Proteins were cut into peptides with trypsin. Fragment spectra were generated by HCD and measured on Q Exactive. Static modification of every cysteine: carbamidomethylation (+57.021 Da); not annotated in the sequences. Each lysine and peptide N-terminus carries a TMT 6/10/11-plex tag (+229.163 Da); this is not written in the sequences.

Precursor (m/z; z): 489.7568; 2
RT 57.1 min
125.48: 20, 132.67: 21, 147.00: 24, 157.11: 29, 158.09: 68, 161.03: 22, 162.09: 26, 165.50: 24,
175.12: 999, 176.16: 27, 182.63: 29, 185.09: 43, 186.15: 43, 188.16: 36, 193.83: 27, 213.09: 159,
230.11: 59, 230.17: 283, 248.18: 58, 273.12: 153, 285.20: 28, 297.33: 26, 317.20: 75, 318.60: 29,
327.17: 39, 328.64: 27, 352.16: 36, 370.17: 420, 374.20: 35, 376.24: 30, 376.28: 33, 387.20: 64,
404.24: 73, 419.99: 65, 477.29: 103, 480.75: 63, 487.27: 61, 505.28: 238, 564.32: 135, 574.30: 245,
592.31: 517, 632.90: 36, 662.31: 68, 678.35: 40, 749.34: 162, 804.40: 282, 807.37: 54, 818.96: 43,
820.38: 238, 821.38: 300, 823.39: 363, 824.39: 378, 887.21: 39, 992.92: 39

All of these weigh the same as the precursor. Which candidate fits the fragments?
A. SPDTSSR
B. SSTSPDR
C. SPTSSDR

Result: B, SSTSPDR. Looking at matched b and y ions, we get 4 for A, 8 for B and 4 for C.

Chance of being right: 90%
Peak labels:
157.11,y1-H2O+
158.09,y1-NH3+
175.12,y1+
185.09,int. SP
213.09,int. PD
230.17,cleaved tag
273.12,y2-NH3+
317.20,b1+
370.17,y3-NH3+
376.24,a2+
387.20,y3+
404.24,b2+
477.29,a3+
480.75,precursor-H2O++
487.27,b3-H2O+
505.28,b3+
564.32,a4+
574.30,b4-H2O+
592.31,b4+
662.31,y6+
804.40,b6+